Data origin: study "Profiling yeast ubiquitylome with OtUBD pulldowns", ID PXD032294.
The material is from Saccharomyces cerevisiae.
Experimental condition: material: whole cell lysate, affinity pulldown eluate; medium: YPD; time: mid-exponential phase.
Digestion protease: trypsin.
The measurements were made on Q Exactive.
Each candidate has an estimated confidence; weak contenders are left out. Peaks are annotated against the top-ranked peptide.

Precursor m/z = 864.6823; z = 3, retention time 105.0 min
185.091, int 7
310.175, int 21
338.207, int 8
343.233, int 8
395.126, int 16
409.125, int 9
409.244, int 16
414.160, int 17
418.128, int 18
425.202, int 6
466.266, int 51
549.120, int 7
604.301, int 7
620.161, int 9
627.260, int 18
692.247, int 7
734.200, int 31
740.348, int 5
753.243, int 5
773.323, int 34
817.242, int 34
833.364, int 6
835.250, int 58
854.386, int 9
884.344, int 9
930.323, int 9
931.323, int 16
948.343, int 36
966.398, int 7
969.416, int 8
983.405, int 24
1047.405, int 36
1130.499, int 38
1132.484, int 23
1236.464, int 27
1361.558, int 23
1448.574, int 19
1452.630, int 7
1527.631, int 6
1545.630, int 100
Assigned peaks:
int. PS 185.09
y2 310.18
b7-H2O(2+) 409.13
int. PSGGD 414.16
b7(2+) 418.13
y3 425.20
b4 549.12
b5 620.16
y5 627.26
b6 734.20
y6 740.35
y14(2+) 773.32
b7-H2O 817.24
b7 835.25
y7 854.39
b8-H2O 930.32
b8 948.34
y8 969.42
b18(2+) 983.41
b9 1047.41
y9 1132.48
y12 1361.56
y13 1448.57
y14-H2O 1527.63
y14 1545.63
Peptide call: HM(+15.99)DC(+45.99)ANTLVPSGGDYDNLSDDYK (confidence 99%)
Monoisotopic mass: 2591.0251 Da; Error: +0.0 ppm; Intensity explained: 71%; Protein: Protein SNQ2 (SNQ2, P32568); Organism: Saccharomyces cerevisiae; Stretches of unproven order: H1-C4, G12-D14, S19-D20, Y22-K23